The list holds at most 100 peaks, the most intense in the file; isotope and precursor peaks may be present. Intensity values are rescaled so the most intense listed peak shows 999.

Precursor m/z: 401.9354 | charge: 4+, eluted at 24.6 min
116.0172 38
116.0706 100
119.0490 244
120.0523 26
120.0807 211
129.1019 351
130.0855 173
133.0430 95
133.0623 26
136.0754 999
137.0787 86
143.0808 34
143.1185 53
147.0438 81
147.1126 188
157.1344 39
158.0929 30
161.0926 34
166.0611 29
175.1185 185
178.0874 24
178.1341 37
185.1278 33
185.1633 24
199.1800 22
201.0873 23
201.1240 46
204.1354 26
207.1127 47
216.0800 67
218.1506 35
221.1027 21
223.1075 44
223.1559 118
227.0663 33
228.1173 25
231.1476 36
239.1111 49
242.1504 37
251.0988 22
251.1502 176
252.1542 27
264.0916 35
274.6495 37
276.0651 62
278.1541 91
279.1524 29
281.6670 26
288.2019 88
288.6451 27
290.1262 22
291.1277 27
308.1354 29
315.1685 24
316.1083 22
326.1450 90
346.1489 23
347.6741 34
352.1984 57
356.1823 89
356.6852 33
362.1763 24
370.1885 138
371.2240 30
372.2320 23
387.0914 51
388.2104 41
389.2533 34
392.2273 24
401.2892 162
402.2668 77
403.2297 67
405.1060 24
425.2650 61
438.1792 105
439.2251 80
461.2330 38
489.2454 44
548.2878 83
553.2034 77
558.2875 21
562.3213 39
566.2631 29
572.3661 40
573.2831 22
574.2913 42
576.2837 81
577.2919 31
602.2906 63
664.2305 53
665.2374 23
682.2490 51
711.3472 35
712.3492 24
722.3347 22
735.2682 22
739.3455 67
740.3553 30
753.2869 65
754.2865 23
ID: YSTHLHLAEDC(cam)MK 99%
Calculated monoisotopic mass: 1603.7123 Da
Precursor mass error: +0.1 ppm
Bonds covered: 9 of 12
Protein: Syntaxin-binding protein 1 (Stxbp1, O08599)
Location: 344-356
Explained peaks: 129.1019 [y1-H2O], 130.0855 [y1-NH3], 133.0430 [C(cam) immonium], 136.0754 [Y immonium], 137.0787 [Y immonium iso1], 147.1126 [y1], 223.1075 [a2], 251.0988 [b2], 278.1541 [y2], 308.1354 [int. STH-H2O], 326.1450 [int. STH], 352.1984 [int. THL], 387.0914 [int. EDC(cam)-H2O], 405.1060 [int. EDC(cam)], 438.1792 [y3], 439.2251 [int. STHL], 553.2034 [y4], 574.2913 [a5], 602.2906 [b5], 664.2305 [y5-H2O], 665.2374 [y5-H2O iso1], 682.2490 [y5], 735.2682 [y6-H2O], 739.3455 [b6], 740.3553 [b6 iso1], 753.2869 [y6], 754.2865 [y6 iso1]

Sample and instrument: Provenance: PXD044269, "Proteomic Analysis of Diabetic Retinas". The analysed material came from Mus musculus. The study asks how diabetes changes the retinal proteome and O-glycoproteome in mice. Retinas from streptozotocin-induced diabetic and vehicle-treated control mice were taken 12 weeks after injection and analysed by global GeLC-MS/MS proteomics, with a separate O-glycan enriched workflow. The protease here was trypsin. Instrument: LTQ Orbitrap Velos; fragmentation: HCD.